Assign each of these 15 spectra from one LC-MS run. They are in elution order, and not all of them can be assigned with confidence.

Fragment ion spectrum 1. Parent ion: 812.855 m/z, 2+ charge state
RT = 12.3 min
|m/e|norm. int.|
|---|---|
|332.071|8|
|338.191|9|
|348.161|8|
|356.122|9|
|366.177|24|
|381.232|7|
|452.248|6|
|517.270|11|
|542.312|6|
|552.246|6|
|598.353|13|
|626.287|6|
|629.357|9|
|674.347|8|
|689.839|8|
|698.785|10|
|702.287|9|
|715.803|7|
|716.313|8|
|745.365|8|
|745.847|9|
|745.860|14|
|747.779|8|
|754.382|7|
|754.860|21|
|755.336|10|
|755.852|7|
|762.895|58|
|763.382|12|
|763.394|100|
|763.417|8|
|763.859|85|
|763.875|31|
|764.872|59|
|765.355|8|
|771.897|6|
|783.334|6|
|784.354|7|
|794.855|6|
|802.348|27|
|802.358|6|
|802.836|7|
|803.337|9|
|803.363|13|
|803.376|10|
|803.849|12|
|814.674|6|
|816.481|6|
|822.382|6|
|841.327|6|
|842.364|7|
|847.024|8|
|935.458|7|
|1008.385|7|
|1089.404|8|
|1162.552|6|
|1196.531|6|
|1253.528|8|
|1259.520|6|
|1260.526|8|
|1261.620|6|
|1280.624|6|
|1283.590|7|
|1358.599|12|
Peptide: HEVSASTQST[Phospho]PASSR, 15%; HEVSAS[Phospho]TQSTPASSR, 15%; HEVSASTQS[Phospho]TPASSR, 15%; HEVS[Phospho]ASTQSTPASSR, 5%
Neutral mass: 1623.695 Da
Peaks accounted for, assuming the first:
y5	517.270
y12	1259.520
y13	1358.599
b3	366.177
b3-H2O	348.161
b8-H2O	822.382
p-H3PO4++	763.859
p-H2O++	803.849
y12 iso1	1260.526

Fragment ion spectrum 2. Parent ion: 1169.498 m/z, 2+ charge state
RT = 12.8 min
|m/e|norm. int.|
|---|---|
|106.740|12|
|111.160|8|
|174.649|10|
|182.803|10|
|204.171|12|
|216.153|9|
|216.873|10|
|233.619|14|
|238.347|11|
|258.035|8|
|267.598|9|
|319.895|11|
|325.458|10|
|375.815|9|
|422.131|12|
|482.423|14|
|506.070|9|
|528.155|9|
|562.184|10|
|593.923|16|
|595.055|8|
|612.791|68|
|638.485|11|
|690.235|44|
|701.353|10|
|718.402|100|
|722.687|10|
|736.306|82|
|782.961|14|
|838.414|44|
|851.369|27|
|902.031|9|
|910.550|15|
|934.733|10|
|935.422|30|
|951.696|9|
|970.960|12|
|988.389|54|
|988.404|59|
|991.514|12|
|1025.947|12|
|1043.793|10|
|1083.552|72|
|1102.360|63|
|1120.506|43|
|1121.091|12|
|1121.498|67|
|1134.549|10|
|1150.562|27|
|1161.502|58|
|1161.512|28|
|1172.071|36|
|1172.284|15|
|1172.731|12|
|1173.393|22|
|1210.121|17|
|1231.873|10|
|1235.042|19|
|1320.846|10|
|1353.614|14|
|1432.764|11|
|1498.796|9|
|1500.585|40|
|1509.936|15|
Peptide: VQQSSESSTSS[Phospho]PSQHEATPGAR, 35%; VQQSSESSTS[Phospho]SPSQHEATPGAR, 10%
Neutral mass: 2336.981 Da
Peaks accounted for, assuming the first:
y7	701.353
y8	838.414
y11	1150.562
b14	1500.585
p-H3PO4++	1120.506

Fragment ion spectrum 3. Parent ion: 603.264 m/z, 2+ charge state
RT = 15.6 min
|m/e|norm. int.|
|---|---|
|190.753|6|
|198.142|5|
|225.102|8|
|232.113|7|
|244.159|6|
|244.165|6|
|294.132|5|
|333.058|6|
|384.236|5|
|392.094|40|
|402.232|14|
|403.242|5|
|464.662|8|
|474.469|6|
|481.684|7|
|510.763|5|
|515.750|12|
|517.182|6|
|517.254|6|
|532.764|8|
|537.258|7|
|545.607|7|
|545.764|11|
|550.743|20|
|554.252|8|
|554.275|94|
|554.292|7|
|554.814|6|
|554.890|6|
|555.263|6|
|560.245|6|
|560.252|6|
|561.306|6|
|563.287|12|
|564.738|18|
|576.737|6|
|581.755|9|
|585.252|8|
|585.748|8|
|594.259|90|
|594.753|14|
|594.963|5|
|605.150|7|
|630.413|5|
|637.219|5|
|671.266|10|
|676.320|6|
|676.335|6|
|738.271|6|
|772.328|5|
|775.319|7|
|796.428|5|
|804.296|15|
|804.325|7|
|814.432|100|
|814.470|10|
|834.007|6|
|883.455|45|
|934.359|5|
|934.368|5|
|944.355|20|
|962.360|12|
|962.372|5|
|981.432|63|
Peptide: SHS[Phospho]PSIDGTPK, 99%
PTMs: phosphorylation on S3 | Elemental formula: C47H77N14O21P | Share of listed intensity explained: 65% | Backbone bonds with an ion: 5 of 10 | Neutral mass: 1204.513 Da
Peaks accounted for:
y2	244.165
y4	402.232
y5	517.254
y8	814.432
y9	981.432
b2	225.102
b3	392.094
b7	804.296
b9	962.360
b9++	481.684
y8-H2O	796.428
y9-H3PO4	883.455
y10-H3PO4++	510.763
y10-H2O++	550.743
b6-H2O	671.266
b9-H2O	944.355
a9	934.368
p-H3PO4++	554.275
p-H2O++	594.259
p-NH3++	594.753

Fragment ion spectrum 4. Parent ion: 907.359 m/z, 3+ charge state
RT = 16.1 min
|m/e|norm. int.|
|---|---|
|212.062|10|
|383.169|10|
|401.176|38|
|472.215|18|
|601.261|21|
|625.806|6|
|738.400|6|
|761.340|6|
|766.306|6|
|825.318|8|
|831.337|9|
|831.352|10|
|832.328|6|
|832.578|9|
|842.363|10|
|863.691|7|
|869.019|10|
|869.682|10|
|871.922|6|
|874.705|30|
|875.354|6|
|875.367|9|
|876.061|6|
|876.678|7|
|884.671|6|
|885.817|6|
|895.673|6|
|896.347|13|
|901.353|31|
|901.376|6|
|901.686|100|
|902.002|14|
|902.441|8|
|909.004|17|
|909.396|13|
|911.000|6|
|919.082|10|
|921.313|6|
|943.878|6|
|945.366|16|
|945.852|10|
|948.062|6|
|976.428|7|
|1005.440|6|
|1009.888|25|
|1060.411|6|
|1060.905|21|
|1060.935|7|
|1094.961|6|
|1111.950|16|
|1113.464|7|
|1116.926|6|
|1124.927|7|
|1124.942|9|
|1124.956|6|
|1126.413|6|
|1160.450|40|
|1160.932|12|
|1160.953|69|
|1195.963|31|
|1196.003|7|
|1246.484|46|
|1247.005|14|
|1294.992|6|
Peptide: NNTAAETEDDESDGEDRGGGTS[Phospho]GSLR, 30%; NNTAAETEDDESDGEDRGGGTSGS[Phospho]LR, 30%; NNTAAETEDDESDGEDRGGGT[Phospho]SGSLR, 15%; NNTAAETEDDES[Phospho]DGEDRGGGTSGSLR, 15%
Neutral mass: 2719.055 Da
Peaks accounted for, assuming the first:
y18++	945.366
y19++	1009.888
y20++	1060.411
y21++	1124.927
y22++	1160.450
y23++	1195.963
y24++	1246.484
y24+++	831.337
b4	401.176
b5	472.215
b6	601.261
b8	831.352
y25-NH3++	1294.992
b4-H2O	383.169
p-H3PO4+++	874.705
p-H2O+++	901.353
p-NH3+++	901.686
y22++ iso1	1160.953

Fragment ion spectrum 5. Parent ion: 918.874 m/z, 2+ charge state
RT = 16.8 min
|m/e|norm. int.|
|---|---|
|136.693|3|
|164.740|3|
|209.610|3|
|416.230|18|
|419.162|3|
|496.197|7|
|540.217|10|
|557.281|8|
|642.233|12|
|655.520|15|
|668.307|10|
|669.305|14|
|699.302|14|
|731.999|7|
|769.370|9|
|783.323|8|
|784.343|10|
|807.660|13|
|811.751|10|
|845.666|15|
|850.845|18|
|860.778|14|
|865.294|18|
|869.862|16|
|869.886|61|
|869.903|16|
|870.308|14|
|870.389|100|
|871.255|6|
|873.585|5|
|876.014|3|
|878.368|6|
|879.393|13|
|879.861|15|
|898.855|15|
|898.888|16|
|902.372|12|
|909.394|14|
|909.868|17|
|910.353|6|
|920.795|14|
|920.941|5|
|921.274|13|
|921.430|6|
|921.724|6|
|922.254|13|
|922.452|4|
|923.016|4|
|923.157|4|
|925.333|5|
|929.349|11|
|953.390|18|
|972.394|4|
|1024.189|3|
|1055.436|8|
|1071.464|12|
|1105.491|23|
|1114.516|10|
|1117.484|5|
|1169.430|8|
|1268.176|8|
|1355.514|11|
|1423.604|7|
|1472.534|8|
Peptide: HGSLSADDSTPDAS[Phospho]PGSR, 25%; HGSLSADDS[Phospho]TPDASPGSR, 15%; HGSLSADDST[Phospho]PDASPGSR, 15%
Neutral mass: 1835.733 Da
Peaks accounted for, assuming the first:
y4	416.230
y11	1169.430
y13	1355.514
b7	668.307
b8	783.323
y11-H3PO4	1071.464
b10-H2O	953.390
p-H3PO4++	869.886
p-H2O++	909.868
p-NH3++	910.353
p-H3PO4++ iso1	870.389

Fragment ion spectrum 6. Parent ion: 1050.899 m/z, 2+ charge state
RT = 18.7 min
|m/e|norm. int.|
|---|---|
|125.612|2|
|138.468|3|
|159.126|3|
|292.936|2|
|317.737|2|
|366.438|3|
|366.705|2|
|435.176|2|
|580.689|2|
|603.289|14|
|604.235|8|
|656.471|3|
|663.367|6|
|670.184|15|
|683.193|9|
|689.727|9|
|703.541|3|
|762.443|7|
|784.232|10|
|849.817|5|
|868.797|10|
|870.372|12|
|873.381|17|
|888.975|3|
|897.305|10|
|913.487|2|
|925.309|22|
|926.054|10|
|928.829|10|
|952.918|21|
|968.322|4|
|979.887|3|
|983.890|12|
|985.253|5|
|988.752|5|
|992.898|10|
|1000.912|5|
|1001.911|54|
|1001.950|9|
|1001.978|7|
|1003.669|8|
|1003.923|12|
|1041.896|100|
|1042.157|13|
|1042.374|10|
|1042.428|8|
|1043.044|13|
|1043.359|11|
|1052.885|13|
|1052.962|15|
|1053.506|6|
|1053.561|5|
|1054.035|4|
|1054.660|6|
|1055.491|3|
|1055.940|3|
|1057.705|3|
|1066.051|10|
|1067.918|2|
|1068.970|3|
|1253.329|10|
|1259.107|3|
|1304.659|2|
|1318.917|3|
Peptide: EEQT[Phospho]DTSDGES[Phospho]VTHHIR, 50%; EEQT[Phospho]DTS[Phospho]DGESVTHHIR, 25%; EEQT[Phospho]DT[Phospho]SDGESVTHHIR, 5%
Neutral mass: 2099.783 Da
Peaks accounted for, assuming the first:
y5	663.367
y6	762.443
b5	683.193
b6	784.232
p-H3PO4++	1001.911
p-H2O++	1041.896
p-NH3++	1042.374

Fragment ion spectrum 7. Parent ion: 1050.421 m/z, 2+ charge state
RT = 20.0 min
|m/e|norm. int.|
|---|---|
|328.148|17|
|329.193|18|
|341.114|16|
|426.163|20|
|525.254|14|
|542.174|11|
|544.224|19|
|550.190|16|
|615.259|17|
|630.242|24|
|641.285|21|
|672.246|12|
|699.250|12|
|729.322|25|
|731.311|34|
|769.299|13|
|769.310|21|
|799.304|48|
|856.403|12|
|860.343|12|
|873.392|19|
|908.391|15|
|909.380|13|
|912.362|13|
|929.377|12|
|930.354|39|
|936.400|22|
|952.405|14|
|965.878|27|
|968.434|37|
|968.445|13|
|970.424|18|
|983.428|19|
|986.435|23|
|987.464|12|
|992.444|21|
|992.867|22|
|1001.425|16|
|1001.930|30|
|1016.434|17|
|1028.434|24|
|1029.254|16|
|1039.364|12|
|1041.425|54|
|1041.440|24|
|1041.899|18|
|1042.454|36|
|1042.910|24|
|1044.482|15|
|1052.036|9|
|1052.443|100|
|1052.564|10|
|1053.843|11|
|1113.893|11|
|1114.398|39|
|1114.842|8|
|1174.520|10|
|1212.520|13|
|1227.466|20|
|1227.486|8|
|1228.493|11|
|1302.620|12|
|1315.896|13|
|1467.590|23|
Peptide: AVAEEDNGSIGEETDSS[Phospho]PGR, 70%; AVAEEDNGSIGEETDS[Phospho]SPGR, 15%
Neutral mass: 2098.827 Da
Peaks accounted for, assuming the first:
y3	329.193
y7	799.304
y10	1114.398
y11	1227.486
b6	615.259
b10	986.435
y9-H2O	1039.364
y10-H3PO4	1016.434
y14-H2O	1467.590
b8-NH3	769.299
b10-H2O	968.434
p-H3PO4++	1001.425
p-H2O++	1041.425
p-NH3++	1041.899
p-H3PO4++ iso1	1001.930
y11 iso1	1228.493

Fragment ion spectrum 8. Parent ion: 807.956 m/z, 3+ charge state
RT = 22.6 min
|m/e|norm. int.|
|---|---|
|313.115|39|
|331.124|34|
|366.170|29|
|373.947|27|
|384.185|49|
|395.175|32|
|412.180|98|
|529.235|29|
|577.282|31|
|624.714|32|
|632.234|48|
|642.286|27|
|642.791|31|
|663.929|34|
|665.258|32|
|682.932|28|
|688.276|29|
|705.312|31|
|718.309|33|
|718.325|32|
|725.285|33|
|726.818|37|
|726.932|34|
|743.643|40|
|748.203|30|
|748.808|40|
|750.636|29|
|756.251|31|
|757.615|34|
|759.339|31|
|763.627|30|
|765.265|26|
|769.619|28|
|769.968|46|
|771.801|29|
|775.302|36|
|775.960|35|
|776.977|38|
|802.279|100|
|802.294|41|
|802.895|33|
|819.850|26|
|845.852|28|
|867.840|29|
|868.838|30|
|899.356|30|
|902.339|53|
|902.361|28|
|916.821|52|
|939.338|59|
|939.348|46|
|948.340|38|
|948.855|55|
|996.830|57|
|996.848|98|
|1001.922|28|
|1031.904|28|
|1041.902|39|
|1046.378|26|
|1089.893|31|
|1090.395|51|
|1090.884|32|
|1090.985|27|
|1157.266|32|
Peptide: ENSVC[Carbamidomethyl]S[Phospho]DTS[Phospho]ESSAAEFDDRR, 45%; ENSVC[Carbamidomethyl]S[Phospho]DTSES[Phospho]SAAEFDDRR, 20%; ENSVC[Carbamidomethyl]S[Phospho]DTSESS[Phospho]AAEFDDRR, 15%
Neutral mass: 2420.846 Da
Peaks accounted for, assuming the first:
y12++	725.285
y15++	916.821
y16++	996.830
y17++	1046.378
y18++	1089.893
y18+++	726.932
b3	331.124
y13-H3PO4++	726.818
y15-H3PO4++	867.840
b3-H2O	313.115
b4-H2O	412.180
p-H3PO4+++	775.302
p-NH3+++	802.279
y18++ iso1	1090.395

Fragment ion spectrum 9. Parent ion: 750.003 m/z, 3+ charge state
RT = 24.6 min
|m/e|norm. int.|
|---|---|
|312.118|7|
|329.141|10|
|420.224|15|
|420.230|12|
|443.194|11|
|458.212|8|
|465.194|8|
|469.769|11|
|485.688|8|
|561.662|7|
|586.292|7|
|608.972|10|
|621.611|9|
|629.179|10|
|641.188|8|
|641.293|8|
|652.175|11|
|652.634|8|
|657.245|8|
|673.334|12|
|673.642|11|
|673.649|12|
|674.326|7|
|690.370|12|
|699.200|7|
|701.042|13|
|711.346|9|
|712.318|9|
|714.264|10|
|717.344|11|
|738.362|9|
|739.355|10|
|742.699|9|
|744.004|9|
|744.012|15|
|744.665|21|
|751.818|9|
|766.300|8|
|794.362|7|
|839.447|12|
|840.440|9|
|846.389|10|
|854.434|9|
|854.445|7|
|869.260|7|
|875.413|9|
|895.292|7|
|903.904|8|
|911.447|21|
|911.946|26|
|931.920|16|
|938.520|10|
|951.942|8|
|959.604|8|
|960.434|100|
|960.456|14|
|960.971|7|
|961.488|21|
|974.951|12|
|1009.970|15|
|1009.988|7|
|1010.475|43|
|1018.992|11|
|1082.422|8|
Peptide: NDVGGGGSES[Phospho]QELVPRPGGNNK, 70%; NDVGGGGS[Phospho]ESQELVPRPGGNNK, 20%
Neutral mass: 2246.987 Da
Peaks accounted for, assuming the first:
y6	586.292
y8	839.447
y8++	420.230
y9	938.520
y9++	469.769
y13++	738.362
y15++	846.389
y18++	931.920
y19++	960.434
y20++	1009.970
y20+++	673.649
b3	329.141
b5	443.194
y14-NH3++	794.362
y17-H3PO4++	854.434
y19-H3PO4++	911.447
y20-H3PO4++	960.971
b3-NH3	312.118
p-H3PO4+++	717.344
p-H2O+++	744.004
y19-H3PO4++ iso1	911.946

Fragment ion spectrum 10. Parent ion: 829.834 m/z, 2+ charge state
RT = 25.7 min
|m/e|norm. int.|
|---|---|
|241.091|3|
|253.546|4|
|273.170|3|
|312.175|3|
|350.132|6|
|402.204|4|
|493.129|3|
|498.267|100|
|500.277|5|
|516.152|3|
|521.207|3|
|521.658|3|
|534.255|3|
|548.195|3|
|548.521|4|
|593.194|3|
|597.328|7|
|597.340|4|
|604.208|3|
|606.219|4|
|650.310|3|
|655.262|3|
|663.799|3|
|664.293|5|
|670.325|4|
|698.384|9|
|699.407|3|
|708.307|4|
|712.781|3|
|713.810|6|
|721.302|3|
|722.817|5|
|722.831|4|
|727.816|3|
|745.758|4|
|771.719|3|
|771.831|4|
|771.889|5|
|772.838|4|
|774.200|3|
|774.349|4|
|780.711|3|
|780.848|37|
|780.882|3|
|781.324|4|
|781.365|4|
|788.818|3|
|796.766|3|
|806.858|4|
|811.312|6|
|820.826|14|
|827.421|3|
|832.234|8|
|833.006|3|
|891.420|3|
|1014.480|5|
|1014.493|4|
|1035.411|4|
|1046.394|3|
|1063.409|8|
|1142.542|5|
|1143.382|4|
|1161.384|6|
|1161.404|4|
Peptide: FSDS[Phospho]EGEETVPEPR, 98%
PTMs: phosphorylation on S4 | Elemental formula: C66H100N17O31P | Share of listed intensity explained: 54% | Backbone bonds with an ion: 7 of 13 | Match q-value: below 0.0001 | Neutral mass: 1657.653 Da
Peaks accounted for:
y4	498.267
y5	597.340
y6	698.384
y7	827.421
y10	1142.542
y11++	655.262
y12++	712.781
b3	350.132
b7	832.234
b10	1161.404
y12-H3PO4++	663.799
b5-H3PO4	548.195
b10-H3PO4	1063.409
b10-H2O	1143.382
p-H3PO4++	780.848
p-H2O++	820.826

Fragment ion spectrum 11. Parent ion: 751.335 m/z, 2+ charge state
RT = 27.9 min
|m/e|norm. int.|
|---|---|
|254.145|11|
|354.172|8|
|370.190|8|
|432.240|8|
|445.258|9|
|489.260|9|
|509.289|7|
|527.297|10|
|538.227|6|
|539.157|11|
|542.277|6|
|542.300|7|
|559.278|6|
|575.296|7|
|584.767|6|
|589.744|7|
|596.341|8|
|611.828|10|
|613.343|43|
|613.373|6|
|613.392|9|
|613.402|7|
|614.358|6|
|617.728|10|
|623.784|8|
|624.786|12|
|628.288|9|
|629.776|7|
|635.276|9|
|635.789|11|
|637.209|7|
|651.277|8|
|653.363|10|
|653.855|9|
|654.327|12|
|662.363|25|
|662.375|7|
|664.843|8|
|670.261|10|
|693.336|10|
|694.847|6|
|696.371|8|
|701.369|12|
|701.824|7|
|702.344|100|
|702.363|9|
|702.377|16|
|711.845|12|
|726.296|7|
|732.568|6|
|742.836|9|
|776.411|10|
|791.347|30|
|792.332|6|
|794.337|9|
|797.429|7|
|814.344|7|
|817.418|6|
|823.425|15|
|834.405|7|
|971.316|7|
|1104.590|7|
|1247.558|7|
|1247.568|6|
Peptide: SLSRT[Phospho]PS[Phospho]PPPFR, 50%; SLS[Phospho]RTPS[Phospho]PPPFR, 30%; S[Phospho]LSRTPS[Phospho]PPPFR, 5%
Neutral mass: 1500.655 Da
Peaks accounted for, assuming the first:
y5	613.343
y10++	651.277
b5-H3PO4	527.297
b7-H3PO4	791.347
p-H3PO4++	702.344

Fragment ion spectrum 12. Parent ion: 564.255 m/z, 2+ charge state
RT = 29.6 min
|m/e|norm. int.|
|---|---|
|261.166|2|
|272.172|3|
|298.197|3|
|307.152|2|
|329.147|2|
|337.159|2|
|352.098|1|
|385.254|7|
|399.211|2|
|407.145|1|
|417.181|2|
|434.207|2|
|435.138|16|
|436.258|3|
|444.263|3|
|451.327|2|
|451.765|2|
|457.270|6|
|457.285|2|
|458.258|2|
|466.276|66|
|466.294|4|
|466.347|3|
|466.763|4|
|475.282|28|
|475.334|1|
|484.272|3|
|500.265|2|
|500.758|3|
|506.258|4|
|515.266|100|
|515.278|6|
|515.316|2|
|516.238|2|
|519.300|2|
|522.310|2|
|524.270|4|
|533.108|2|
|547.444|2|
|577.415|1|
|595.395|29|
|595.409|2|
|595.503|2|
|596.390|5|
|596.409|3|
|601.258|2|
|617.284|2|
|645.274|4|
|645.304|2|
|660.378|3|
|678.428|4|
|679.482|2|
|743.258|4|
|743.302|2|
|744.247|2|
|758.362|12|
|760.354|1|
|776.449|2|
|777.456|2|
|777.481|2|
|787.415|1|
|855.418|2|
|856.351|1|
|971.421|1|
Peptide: YFS[Phospho]QHLPR, 85%
PTMs: phosphorylation on S3 | Elemental formula: C49H71N14O15P | Share of listed intensity explained: 34% | Backbone bonds with an ion: 3 of 7 | Neutral mass: 1126.495 Da
Peaks accounted for:
y2	272.172
y3	385.254
y4	522.310
b5	743.258
b6	856.351
b5-H3PO4	645.274
b6-H3PO4	758.362
b7-H3PO4	855.418
p-H3PO4++	515.266

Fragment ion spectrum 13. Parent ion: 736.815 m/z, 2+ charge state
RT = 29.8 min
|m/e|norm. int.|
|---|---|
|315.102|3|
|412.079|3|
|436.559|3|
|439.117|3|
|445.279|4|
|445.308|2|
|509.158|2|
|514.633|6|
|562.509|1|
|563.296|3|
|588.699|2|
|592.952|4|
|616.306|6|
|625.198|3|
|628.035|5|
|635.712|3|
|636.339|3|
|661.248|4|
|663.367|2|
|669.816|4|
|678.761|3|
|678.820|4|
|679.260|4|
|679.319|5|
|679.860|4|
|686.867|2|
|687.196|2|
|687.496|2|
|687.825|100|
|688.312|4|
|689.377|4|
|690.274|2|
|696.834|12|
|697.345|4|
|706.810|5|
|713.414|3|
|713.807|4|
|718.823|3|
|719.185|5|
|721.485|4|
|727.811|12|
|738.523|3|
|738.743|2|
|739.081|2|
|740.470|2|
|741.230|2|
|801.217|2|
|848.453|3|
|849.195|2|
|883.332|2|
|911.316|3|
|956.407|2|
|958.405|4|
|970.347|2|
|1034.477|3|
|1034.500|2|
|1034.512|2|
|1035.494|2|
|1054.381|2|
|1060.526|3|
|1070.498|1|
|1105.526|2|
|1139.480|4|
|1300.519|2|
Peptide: EAAS[Phospho]S[Phospho]PAGEPLRK, 60%
Neutral mass: 1471.615 Da
Peaks accounted for:
y9	1034.500
b4	439.117
p-H3PO4++	687.825
p-H2O++	727.811

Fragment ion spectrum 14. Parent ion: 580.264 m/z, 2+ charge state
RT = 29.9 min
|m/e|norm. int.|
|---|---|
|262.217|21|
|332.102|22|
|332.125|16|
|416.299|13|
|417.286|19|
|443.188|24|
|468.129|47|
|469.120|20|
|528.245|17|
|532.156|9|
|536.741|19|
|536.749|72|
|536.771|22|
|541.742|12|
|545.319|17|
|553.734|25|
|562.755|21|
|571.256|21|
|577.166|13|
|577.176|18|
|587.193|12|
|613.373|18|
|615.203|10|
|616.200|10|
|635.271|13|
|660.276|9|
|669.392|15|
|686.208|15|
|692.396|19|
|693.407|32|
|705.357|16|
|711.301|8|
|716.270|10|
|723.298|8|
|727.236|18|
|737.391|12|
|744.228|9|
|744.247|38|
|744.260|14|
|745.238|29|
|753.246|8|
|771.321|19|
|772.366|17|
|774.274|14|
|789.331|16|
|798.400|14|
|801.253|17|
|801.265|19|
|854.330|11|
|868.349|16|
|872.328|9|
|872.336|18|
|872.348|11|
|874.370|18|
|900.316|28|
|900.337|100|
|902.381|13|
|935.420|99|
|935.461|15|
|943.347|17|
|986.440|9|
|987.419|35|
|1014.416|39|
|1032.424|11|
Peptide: SHY[Phospho]FEGVLK, 99%
PTMs: phosphorylation on Y3 | Elemental formula: C51H75N12O17P | Share of listed intensity explained: 36% | Backbone bonds with an ion: 7 of 8 | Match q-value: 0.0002 | Neutral mass: 1158.513 Da
Peaks accounted for:
y5	545.319
y6	692.396
y7	935.420
y8++	536.749
b3	468.129
b4	615.203
b5	744.247
b6	801.265
b7	900.337
a7	872.336
p-H2O++	571.256
internal Y[Phospho]FEG	577.176

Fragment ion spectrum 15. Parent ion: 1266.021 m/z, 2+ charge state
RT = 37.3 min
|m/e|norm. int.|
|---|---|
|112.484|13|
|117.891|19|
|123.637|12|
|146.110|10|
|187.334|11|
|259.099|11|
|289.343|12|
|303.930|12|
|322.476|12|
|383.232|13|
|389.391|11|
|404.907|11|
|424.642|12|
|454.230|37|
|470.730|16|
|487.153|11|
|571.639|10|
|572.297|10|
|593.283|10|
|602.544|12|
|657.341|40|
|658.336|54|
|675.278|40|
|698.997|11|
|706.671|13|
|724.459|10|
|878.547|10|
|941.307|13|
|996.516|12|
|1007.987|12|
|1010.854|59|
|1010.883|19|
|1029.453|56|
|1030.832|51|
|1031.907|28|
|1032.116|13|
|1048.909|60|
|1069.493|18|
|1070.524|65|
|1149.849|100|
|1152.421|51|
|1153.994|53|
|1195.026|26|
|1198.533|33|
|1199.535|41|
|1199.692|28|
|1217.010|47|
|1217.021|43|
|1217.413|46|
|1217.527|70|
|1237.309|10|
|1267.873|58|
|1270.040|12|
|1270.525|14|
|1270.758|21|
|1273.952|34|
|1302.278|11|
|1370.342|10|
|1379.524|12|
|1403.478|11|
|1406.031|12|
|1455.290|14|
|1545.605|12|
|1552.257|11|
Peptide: SLGNVWPGEEEPC[Carbamidomethyl]NDATTPSY[Phospho]K, 50%; SLGNVWPGEEEPC[Carbamidomethyl]NDATT[Phospho]PSYK, 5%
Neutral mass: 2530.027 Da
Peaks accounted for, assuming the first:
y5	675.278
b6	657.341
b10	1069.493
b11	1198.533
b5-NH3	454.230
p-H3PO4++	1217.021
b11 iso1	1199.535
p-H3PO4++ iso1	1217.527

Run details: Species of origin: Homo sapiens. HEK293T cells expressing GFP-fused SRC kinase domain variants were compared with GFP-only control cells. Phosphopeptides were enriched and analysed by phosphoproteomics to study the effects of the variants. Sample conditions: strain: HEK293T; material: cell lysate; extract: TiO2 phosphopeptide enrichment. Digestion was done with trypsin.